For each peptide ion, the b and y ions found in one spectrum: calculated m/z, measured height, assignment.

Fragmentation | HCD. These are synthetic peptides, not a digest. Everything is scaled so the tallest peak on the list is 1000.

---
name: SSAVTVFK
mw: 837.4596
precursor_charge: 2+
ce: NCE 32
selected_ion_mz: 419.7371
x: [294.181,494.297,664.403,593.366,175.071,147.113,393.250,751.435,246.108,297.186,345.177]
ab: [1000,690,660,540,460,260,260,160,130,20,20]
ion: ["y(2)","y(4)","y(6)","y(5)","b(2)","y(1)","y(3)","y(7)","b(3)","y(5)^2+","b(4)"]

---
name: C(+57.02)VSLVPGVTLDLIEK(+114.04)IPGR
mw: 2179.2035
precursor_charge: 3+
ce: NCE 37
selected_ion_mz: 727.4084
x: [329.193,813.458,926.542,1154.653,347.138,260.106,1039.626,1368.785,684.415,1267.737,442.277,175.119,1621.927,559.291,811.467,460.222,232.140,1524.874,812.433,713.365]
ab: [1000,880,710,660,580,560,480,430,400,340,290,280,190,180,170,160,80,80,70,50]
ion: ["y(3)","y(6)","y(7)","y(9)","b(3)","b(2)","y(8)","y(11)","y(5)","y(10)","y(4)","y(1)","y(14)","b(5)","y(14)^2+","b(4)","y(2)","y(13)","b(8)","b(7)"]

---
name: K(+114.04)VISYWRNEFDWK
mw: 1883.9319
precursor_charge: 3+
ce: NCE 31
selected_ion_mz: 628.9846
x: [772.370,333.192,715.828,821.904,147.113,776.881,342.214,455.298,672.312,448.219,590.780,595.287,645.833,542.330,705.393,838.373,1180.553,1430.649,497.741,719.367,891.472]
ab: [1000,720,320,250,160,160,110,110,70,30,30,30,30,20,20,20,20,20,10,10,10]
ion: ["y(11)^2+","y(2)","y(10)^2+","y(12)^2+","y(1)","b(11)^2+","b(2)","b(3)","y(9)^2+","y(3)","y(8)^2+","y(4)","b(9)^2+","b(4)","b(5)","y(6)","y(8)","y(10)","y(7)^2+","b(10)^2+","b(6)"]

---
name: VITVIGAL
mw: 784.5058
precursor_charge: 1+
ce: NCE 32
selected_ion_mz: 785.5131
x: [314.207,413.276,213.160,373.245,203.139,260.160,526.360,583.381,654.419,132.102,472.313,573.361]
ab: [1000,571,428,165,88,66,66,66,44,33,22,11]
ion: ["b(3)","b(4)","b(2)","y(4)","y(2)","y(3)","b(5)","b(6)","b(7)","y(1)","y(5)","y(6)"]

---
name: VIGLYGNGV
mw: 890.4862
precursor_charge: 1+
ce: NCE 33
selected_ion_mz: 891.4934
x: [270.181,213.160,509.235,289.151,383.265,175.108,346.172,774.414,546.329,679.341,603.350,717.393,792.425]
ab: [1000,300,180,160,160,40,30,30,20,20,10,10,10]
ion: ["b(3)","b(2)","y(5)","y(3)","b(4)","y(2)","y(4)","b(8)","b(5)","y(7)","b(6)","b(7)","y(8)"]

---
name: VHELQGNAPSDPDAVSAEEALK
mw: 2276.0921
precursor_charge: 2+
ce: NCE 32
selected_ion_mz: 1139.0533
x: [366.177,1129.573,849.421,237.135,1428.685,747.388,607.320,479.261,1148.533,778.384,917.494,331.234,1670.787,460.277,589.319,664.341,260.197,1499.722,660.356,750.365,846.457,147.113,716.329,1089.519,1244.600,1530.718,765.863,1431.650,1613.765,1033.506,1245.586,1331.633,1360.613,1798.845,1911.929,680.810,835.897,946.474,973.940,1032.521,714.846,809.379]
ab: [1000,830,750,690,580,380,350,340,280,270,220,150,150,140,130,130,120,120,100,100,100,80,80,60,60,60,50,50,50,40,40,40,30,30,30,20,20,20,20,20,10,10]
ion: ["b(3)","y(11)","b(8)","b(2)","y(14)","y(7)","b(5)","b(4)","b(11)","b(7)","y(9)","y(3)","y(17)","y(4)","y(5)","b(6)","y(2)","y(15)","y(6)","y(15)^2+","y(8)","y(1)","b(14)^2+","y(21)^2+","y(12)","b(15)","b(15)^2+","b(14)","y(16)","b(10)","b(12)","y(13)","b(13)","y(18)","y(19)","b(13)^2+","y(17)^2+","b(9)","b(19)^2+","y(10)","y(14)^2+","b(16)^2+"]

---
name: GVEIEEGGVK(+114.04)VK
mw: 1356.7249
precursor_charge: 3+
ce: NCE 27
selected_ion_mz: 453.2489
x: [701.430,488.319,830.473,157.097,959.516,644.409,246.181,147.113,286.140,587.388,536.803,601.325,480.261,322.708,294.197,351.219,399.224,528.266,415.740,714.330,771.352]
ab: [1000,830,800,740,710,360,330,280,250,160,140,120,110,100,70,60,60,60,50,40,30]
ion: ["y(6)","y(3)","y(7)","b(2)","y(8)","y(5)","y(2)","y(1)","b(3)","y(4)","y(9)^2+","y(10)^2+","y(8)^2+","y(5)^2+","y(4)^2+","y(6)^2+","b(4)","b(5)","y(7)^2+","b(7)","b(8)"]

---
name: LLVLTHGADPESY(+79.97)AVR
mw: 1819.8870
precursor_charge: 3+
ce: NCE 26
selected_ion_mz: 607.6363
x: [797.867,227.175,451.194,748.332,901.382,854.409,675.286,691.790,920.520,641.267,326.244,1144.467,338.147,588.254,175.119,508.708,804.329,805.493,1016.408,345.224,460.764,1087.446,1146.615]
ab: [1000,270,240,230,180,160,140,130,130,90,40,40,30,30,20,20,20,20,20,10,10,10,10]
ion: ["y(14)^2+","b(2)","y(7)^2+","y(13)^2+","y(7)","y(15)^2+","y(5)","y(12)^2+","b(9)","y(11)^2+","b(3)","y(10)","y(5)^2+","y(4)","y(1)","y(8)^2+","y(6)","b(8)","y(8)","y(3)","b(9)^2+","y(9)","b(11)"]

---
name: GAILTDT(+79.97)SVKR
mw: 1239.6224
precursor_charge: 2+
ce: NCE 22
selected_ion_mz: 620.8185
x: [886.403,500.247,242.150,556.789,999.487,785.355,355.234,175.119,670.328,571.309,489.314,456.282,443.705,592.308,303.214,752.323]
ab: [1000,950,730,540,460,280,250,220,210,190,170,150,140,110,90,40]
ion: ["y(7)","y(8)^2+","b(3)","y(9)^2+","y(8)","y(6)","b(4)","y(1)","y(5)","b(6)","y(4)","b(5)","y(7)^2+","y(10)^2+","y(2)","b(7)"]